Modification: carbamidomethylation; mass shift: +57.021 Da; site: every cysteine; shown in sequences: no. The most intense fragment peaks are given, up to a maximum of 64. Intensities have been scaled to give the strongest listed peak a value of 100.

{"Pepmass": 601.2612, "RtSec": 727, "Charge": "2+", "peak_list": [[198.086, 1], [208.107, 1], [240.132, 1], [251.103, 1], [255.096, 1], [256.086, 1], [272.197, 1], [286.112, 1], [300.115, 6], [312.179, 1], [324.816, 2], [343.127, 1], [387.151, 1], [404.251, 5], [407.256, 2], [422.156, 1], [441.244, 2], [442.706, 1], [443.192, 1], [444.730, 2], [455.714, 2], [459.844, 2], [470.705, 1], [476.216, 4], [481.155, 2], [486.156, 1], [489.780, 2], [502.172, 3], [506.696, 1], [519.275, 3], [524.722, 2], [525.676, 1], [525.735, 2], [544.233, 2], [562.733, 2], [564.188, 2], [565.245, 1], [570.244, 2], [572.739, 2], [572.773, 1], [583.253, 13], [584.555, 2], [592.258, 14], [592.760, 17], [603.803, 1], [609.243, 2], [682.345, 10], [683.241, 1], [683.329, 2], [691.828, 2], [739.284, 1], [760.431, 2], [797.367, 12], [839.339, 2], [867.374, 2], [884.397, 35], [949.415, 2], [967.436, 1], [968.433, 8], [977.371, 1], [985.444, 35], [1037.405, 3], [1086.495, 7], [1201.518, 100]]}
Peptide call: DTTSDYDKEK - 99%
PTMs: none; Molecular formula: C49H76N12O23; Calculated mass: 1200.5146 Da; Precursor error: -5.6 ppm; Explained intensity: 76%; Bonds covered: 7 of 9; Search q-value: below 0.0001; Organism: Caulobacter vibrioides; Measured neutral mass: 1200.508 Da; Stretches of unproven order: K8-K10
Assigned peaks:
* 300.115 = b3-H2O
* 387.151 = b4-H2O
* 404.251 = y3
* 442.706 = y7 2+
* 481.155 = internal-SDYD
* 502.172 = b5-H2O
* 519.275 = y4
* 592.258 = precursor-H2O 2+
* 592.760 = precursor-NH3 2+
* 682.345 = y5
* 683.241 = b6
* 797.367 = y6
* 867.374 = y7-NH3
* 884.397 = y7
* 967.436 = y8-H2O
* 968.433 = y8-NH3
* 985.444 = y8
* 1037.405 = b9-H2O
* 1086.495 = y9
* 1201.518 = precursor

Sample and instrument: Biological source: Caulobacter vibrioides NA1000. enzyme=trypsin. Acquisition instrument: timsTOF Pro.